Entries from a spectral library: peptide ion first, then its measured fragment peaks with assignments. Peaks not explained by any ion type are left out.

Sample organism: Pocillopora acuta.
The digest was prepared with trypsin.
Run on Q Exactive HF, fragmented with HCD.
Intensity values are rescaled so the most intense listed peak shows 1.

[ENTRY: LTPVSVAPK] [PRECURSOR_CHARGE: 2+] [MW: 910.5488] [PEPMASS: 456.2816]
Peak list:
70.07/0.77 <Imm-P>
72.08/0.49 <Imm-V>
74.06/0.16 <Imm-T>
84.08/0.43 <Imm-K-NH3>
86.10/1.00 <Imm-L/I>
129.10/0.55 <y1-H2O>
130.09/0.10 <y1-NH3>
147.11/0.12 <y1>
169.10/0.03 <internal AP>
187.14/0.17 <a2>
197.13/0.12 <b2-H2O>
215.14/0.12 <b2>
226.15/0.03 <y2-H2O>
244.16/0.17 <y2>
315.20/0.05 <y3>
349.22/0.33 <y7++>
454.27/0.07 <internal PVSVA>
501.30/0.17 <y5>
600.37/0.08 <y6>
697.43/0.18 <y7>
Match probability: 0.99

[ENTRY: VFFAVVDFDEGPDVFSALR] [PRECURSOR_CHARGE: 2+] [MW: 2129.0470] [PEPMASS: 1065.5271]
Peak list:
175.12/0.30 <y1>
247.14/0.36 <b2>
270.11/0.27 <internal GPD>
270.18/0.19 <internal AVV>
366.18/0.22 <internal FFA>
394.21/0.23 <b3>
465.25/0.40 <b4>
725.33/0.24 <y13-H2O++>
775.36/0.24 <y14-NH3++>
824.40/0.20 <y15-H2O++>
887.46/0.18 <y8-NH3>
961.51/0.43 <y9>
1090.54/0.22 <y10>
1188.55/0.19 <y11-NH3>
1205.57/0.36 <y11>
1208.57/0.41 <b11-H2O>
1352.65/0.47 <y12>
1467.67/0.53 <y13>
1549.71/0.21 <y14-NH3>
1566.73/1.00 <y14>
Match probability: 0.99